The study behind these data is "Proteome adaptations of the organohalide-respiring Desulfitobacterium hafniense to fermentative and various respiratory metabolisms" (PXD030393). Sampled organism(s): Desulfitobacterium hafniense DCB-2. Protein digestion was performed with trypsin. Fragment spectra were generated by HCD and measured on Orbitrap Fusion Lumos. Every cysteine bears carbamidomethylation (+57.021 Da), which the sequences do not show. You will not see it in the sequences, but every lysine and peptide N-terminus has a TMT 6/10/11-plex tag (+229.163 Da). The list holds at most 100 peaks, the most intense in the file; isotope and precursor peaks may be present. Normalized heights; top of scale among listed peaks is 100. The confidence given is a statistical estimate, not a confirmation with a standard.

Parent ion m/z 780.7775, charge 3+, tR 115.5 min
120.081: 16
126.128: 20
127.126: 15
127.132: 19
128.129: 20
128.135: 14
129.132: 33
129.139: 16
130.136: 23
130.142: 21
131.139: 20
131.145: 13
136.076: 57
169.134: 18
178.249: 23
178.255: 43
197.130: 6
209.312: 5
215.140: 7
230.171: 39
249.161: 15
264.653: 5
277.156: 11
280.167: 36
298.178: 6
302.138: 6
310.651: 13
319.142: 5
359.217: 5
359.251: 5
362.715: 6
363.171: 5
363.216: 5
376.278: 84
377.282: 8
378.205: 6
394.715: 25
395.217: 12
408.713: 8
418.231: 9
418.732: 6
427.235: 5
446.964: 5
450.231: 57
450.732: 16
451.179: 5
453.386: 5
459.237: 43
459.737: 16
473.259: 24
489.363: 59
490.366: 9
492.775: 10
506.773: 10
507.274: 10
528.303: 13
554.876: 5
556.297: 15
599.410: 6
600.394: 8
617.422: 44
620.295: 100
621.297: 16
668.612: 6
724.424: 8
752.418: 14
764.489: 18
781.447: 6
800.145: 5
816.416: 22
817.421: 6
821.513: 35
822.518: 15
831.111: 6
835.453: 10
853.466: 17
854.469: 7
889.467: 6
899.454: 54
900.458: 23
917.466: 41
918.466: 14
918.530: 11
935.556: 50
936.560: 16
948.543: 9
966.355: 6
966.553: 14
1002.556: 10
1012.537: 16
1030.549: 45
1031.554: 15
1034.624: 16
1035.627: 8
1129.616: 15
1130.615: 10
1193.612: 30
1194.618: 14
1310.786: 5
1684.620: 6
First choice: ENM[Oxidation]PVTIYLVNGFQLK
Estimated confidence: 99%
PTMs: oxidation on M3
Formula: C102[13C]8H176N22[15N]2O29S
Precursor mass error: +6.1 ppm
Explained intensity: 76%
Backbone bonds with an ion: 14 of 15
Organism: Desulfitobacterium hafniense
Interpreted peaks: 376.278 -> y(1) +K | 489.363 -> y(2) +L | 617.422 -> y(3) +Q | 764.489 -> y(4) +F | 821.513 -> y(5) +G | 935.556 -> y(6) +N | 1034.624 -> y(7) +V | 1310.786 -> y(9) +YL | 359.217 -> b(1) +E | 473.259 -> b(2) +N | 620.295 -> b(3) +M[Oxidation] | 816.416 -> b(5) +PV | 917.466 -> b(6) +T | 1030.549 -> b(7) +I | 1193.612 -> b(8) +Y | 359.251 -> y(1)-NH3 | 599.410 -> y(3)-H2O | 600.394 -> y(3)-NH3 | 918.530 -> y(6)-NH3 | 556.297 -> b(3)-CH4SO | 752.418 -> b(5)-CH4SO | 853.466 -> b(6)-CH4SO | 899.454 -> b(6)-H2O | 966.553 -> b(7)-CH4SO | 1012.537 -> b(7)-H2O | 1129.616 -> b(8)-CH4SO | 889.467 -> a(6) | 1002.556 -> a(7) | 169.134 -> int(PV-CO) | 197.130 -> int(PV) | 215.140 -> int(TI) | 249.161 -> int(IY-CO) | 277.156 -> int(IY) | 280.167 -> int(PVT-H2O) | 298.178 -> int(PVT) | 319.142 -> int(NGF) | 378.205 -> int(TIY) | 120.081 -> immonium F | 136.076 -> immonium Y | 230.171 -> whole tag | 126.128 -> reporter ion | 127.126 -> reporter ion | 127.132 -> reporter ion | 128.129 -> reporter ion | 128.135 -> reporter ion | 129.132 -> reporter ion | 129.139 -> reporter ion | 130.136 -> reporter ion | 130.142 -> reporter ion | 131.139 -> reporter ion | 131.145 -> reporter ion | 377.282 -> y(1) M+1 | 490.366 -> y(2) M+1 | 621.297 -> b(3) M+1 | 817.421 -> b(5) M+1 | 822.518 -> y(5) M+1 | 854.469 -> b(6)-CH4SO M+1 | 900.458 -> b(6)-H2O M+1 | 918.466 -> b(6) M+1 | 936.560 -> y(6) M+1 | 1031.554 -> b(7) M+1 | 1035.627 -> y(7) M+1 | 1130.615 -> b(8)-CH4SO M+1 | 1194.618 -> b(8) M+1